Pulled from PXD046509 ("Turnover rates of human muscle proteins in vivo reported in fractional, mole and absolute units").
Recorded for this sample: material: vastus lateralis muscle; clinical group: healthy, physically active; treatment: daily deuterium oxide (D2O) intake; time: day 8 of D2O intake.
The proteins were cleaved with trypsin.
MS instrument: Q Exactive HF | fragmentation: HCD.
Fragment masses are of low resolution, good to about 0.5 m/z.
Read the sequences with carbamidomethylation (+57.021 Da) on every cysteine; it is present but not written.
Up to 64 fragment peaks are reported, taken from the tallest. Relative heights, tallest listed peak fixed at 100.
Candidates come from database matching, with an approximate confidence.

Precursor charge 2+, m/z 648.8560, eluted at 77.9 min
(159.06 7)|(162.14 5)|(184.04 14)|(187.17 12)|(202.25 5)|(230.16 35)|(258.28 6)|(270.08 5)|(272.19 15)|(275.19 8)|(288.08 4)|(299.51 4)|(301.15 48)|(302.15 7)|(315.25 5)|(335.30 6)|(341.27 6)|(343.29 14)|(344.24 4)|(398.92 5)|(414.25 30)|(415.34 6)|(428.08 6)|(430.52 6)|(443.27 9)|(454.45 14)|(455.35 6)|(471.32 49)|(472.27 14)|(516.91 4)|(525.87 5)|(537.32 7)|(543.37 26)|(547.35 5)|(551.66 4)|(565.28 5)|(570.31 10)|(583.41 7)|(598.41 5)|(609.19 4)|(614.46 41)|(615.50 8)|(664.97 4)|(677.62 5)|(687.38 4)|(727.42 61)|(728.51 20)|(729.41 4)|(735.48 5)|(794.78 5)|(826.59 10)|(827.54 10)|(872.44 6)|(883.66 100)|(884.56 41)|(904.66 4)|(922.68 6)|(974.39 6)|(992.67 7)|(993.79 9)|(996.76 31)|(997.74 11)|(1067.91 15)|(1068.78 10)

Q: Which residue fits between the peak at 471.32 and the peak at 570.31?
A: Gap: 98.99 | Match: valine (V) | Residue mass: 99.07

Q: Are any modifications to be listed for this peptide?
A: Yes, namely carbamylation on the N-terminus.

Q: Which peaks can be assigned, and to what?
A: y2 (272.19) | y3 (343.29) | y5 (543.37) | y6 (614.46) | y7 (727.42) | y8 (826.59) | y9 (883.66) | y10 (996.76) | y11 (1067.91) | b1 (230.16) | b2 (301.15) | b3 (414.25) | b4 (471.32) | b5 (570.31) | a1 (202.25) | a4 (443.27) | immonium W (159.06) | b3 M+1 (415.34) | y6 M+1 (615.50) | y7 M+1 (728.51) | y9 M+1 (884.56) | y10 M+1 (997.74) | y11 M+1 (1068.78)

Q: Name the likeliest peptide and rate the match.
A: [Carbamyl]-WALGVIAAEAPR
Certainty: fairly high, 90%

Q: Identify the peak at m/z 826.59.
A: At m/z 826.59 the ion is y8, which denotes the last 8 residues (VIAAEAPR), charge 1+.

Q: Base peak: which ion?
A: m/z 883.66: y9, the last 9 residues (GVIAAEAPR), charge 1+.

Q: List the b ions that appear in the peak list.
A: b1, b2, b3, b4 and b5.